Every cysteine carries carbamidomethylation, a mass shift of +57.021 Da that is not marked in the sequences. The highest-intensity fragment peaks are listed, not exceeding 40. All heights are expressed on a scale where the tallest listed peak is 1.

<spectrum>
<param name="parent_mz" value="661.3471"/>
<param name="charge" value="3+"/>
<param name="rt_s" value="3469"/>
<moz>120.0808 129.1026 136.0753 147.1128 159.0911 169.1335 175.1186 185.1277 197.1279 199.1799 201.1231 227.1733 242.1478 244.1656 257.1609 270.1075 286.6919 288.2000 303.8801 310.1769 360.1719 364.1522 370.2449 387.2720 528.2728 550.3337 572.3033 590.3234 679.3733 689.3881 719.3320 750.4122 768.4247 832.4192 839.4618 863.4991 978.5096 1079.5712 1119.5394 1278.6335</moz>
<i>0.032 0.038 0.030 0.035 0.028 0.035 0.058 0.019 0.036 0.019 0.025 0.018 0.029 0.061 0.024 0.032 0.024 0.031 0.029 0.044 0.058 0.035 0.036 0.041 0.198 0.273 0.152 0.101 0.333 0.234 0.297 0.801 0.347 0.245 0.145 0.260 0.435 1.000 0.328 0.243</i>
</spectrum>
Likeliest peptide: KGLSADM[Oxidation]LATDLAEYLVR
Confidence: 0.99
Alternatives: none
Modifications: oxidation on M7 | Elemental formula: C86H144N22O29S | Calculated monoisotopic mass: 1981.0190 Da | Mass error: +0.2 ppm | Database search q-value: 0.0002 | Protein: argininosuccinate lyase (PPAR00522_LOCUS21119, A0A7S0VKC7) | Position in protein: 401-418 | Precursor neutral mass: 1981.019 Da | Order not shown by the fragments: K1-D6, L16-V17
Annotation:
136.0753 Imm-Y
175.1186 y1
185.1277 internal-LA
201.1231 internal-LS
257.1609 y2-NH3
360.1719 b7++
364.1522 internal-AEY
370.2449 y3-NH3
387.2720 y3
550.3337 y4
572.3033 b6
679.3733 y5
719.3320 b7
750.4122 y6
768.4247 b8-CH4SO
832.4192 b8
839.4618 b9-CH4SO
863.4991 y7
978.5096 y8
1079.5712 y9
1119.5394 b11

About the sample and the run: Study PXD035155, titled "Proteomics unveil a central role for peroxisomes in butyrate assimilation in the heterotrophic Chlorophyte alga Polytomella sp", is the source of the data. Species of origin: Polytomella sp. SAG 198.80. Digestion enzyme: trypsin. Source instrument: Q Exactive HF.